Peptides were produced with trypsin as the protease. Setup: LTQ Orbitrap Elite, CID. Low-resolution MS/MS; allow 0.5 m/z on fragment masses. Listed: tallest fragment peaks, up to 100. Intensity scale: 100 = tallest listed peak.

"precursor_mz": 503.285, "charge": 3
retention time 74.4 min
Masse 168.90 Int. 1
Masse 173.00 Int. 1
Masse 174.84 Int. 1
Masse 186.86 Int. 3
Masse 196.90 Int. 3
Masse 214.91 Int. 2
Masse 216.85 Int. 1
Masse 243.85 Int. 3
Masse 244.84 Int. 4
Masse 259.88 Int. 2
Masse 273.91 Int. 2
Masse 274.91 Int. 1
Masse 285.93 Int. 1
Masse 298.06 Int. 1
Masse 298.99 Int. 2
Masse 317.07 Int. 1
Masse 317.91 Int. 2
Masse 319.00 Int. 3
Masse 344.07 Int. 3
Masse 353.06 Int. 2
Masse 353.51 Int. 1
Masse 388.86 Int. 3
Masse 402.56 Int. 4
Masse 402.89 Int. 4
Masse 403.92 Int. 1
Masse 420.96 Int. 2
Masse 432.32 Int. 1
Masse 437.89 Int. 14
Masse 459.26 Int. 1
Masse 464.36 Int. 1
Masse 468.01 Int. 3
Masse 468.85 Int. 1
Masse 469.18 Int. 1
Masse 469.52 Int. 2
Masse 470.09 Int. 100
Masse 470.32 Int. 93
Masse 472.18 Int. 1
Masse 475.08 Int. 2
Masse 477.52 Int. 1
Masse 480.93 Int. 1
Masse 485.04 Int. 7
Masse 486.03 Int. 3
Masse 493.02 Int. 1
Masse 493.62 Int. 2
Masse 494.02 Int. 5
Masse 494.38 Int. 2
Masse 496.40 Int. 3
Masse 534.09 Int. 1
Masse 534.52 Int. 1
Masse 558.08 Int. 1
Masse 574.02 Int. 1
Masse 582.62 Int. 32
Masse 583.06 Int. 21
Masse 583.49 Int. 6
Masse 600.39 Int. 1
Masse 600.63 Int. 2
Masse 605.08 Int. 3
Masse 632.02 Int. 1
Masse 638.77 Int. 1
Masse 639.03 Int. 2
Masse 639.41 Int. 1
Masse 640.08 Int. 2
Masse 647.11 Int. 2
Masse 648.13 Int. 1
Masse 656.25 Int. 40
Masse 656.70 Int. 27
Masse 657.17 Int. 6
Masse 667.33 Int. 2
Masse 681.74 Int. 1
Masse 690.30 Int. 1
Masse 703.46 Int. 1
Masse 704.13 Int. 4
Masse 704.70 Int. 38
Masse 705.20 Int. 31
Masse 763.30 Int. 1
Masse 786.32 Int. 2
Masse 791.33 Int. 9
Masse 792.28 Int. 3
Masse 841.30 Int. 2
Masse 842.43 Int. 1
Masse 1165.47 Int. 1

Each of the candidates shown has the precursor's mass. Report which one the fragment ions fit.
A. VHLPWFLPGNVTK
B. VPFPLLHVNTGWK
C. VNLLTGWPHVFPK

Pick B, VPFPLLHVNTGWK.

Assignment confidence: near certain, 99%
Peak assignments: {"605.08": "y_5", "704.13": "y_6", "319.00": "y_8(3+)", "582.62": "y_10(2+)", "388.86": "y_10(3+)", "656.25": "y_11(2+)", "437.89": "y_11(3+)", "704.70": "y_12(2+)", "470.09": "y_12(3+)", "196.90": "b_2", "344.07": "b_3", "402.56": "b_7(2+)"}